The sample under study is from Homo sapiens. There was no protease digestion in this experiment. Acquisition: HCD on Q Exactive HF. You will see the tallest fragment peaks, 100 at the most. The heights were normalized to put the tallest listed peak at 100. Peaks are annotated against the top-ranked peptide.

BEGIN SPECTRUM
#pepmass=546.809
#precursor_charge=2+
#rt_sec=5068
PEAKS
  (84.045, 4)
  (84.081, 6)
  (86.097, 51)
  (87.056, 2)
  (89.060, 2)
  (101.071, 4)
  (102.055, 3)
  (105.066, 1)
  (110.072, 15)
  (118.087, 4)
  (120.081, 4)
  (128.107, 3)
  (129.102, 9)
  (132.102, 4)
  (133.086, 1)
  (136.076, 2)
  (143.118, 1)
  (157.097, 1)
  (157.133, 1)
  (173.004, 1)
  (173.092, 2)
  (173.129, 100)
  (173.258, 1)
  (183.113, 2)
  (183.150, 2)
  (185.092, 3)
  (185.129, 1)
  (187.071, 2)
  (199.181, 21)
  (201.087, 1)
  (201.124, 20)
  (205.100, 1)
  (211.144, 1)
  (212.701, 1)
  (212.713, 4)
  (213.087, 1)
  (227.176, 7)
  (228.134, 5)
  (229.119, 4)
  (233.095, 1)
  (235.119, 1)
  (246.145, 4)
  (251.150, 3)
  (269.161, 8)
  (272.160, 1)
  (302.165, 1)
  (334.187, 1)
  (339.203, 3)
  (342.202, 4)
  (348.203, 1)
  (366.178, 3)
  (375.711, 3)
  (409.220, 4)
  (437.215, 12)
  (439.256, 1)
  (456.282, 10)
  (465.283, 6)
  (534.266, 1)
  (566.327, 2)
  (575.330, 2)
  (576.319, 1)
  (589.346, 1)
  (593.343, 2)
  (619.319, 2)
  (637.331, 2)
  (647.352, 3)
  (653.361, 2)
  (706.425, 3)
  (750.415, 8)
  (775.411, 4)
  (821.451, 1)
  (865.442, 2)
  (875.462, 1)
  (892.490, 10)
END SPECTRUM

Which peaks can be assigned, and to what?
y1 = 118.087; y2 = 246.145; y4 = 456.282; y5 = 593.343; y6 = 706.425; y7 = 821.451; y8 = 892.490; b2 = 201.124; b3 = 272.160; b6 = 637.331; y2-H2O = 228.134; y2-NH3 = 229.119; y3-NH3 = 342.202; y4-NH3 = 439.256; y5-NH3 = 576.319; y8-NH3 = 875.462; b2-H2O = 183.113; b6-H2O = 619.319; a2 = 173.129; int IA-CO = 157.133; int PI-CO = 183.150; int IA = 185.129; int AD = 187.071; int PI = 211.144; int HP = 235.119; int IH = 251.150; int PIQ = 339.203; int IHP = 348.203; int DIH = 366.178; int ADIH = 437.215; immonium Q-NH3 = 84.045; immonium L/I = 86.097; immonium Q = 101.071; immonium H = 110.072

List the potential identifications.
SIADIHPIQV
Conf.: 0.99

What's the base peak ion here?
Ion: a2. m/z: 173.129. Corresponds to the first 2 residues (SI), charge 1+, minus CO.